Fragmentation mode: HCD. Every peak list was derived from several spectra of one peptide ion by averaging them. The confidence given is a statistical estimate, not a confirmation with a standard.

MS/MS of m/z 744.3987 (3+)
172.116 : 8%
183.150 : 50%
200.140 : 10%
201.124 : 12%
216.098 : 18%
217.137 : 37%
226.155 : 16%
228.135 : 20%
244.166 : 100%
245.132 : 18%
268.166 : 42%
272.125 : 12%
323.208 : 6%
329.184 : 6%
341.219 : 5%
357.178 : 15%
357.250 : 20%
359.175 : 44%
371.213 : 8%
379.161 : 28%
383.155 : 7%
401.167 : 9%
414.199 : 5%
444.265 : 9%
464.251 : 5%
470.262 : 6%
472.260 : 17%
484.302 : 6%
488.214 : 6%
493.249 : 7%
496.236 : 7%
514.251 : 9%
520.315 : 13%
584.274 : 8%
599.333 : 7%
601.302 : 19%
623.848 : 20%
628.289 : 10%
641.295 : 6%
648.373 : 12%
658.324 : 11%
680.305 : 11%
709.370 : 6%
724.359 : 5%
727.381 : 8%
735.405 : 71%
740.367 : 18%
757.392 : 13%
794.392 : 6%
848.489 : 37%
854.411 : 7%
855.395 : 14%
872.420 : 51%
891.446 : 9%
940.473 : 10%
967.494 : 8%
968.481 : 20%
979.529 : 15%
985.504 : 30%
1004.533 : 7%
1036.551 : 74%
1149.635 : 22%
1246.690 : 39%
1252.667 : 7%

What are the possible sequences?
MVNLEGVEIPLGMISQYLPK (confidence 99%)

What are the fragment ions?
[(200.140, "internal-NL-CO"), (201.124, "internal-IS"), (216.098, "internal-SQ"), (217.137, "internal-MI-CO"), (226.155, "y2-H2O"), (228.135, "internal-NL"), (244.166, "y2"), (245.132, "internal-MI"), (268.166, "internal-PLG"), (329.184, "internal-ISQ"), (357.178, "internal-NLE"), (357.250, "y3"), (379.161, "internal-SQY"), (414.199, "internal-NLEG"), (520.315, "y4"), (623.848, "y11++"), (648.373, "y5"), (735.405, "y6"), (848.489, "y7"), (854.411, "b8-H2O"), (855.395, "b8-NH3"), (872.420, "b8"), (967.494, "b9-H2O"), (968.481, "b9-NH3"), (979.529, "y8"), (985.504, "b9"), (1036.551, "y9"), (1149.635, "y10"), (1246.690, "y11"), (1252.667, "b12")]

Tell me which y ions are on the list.
y2, y3, y4, y5, y6, y7, y8, y9, y10 and y11.

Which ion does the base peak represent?
m/z 244.166 is labelled y2, which refers to the last 2 residues (PK), charge 1+.

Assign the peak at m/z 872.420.
That peak, m/z 872.420, is b8: the first 8 residues (MVNLEGVE), charge 1+.

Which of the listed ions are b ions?
b8, b9 and b12.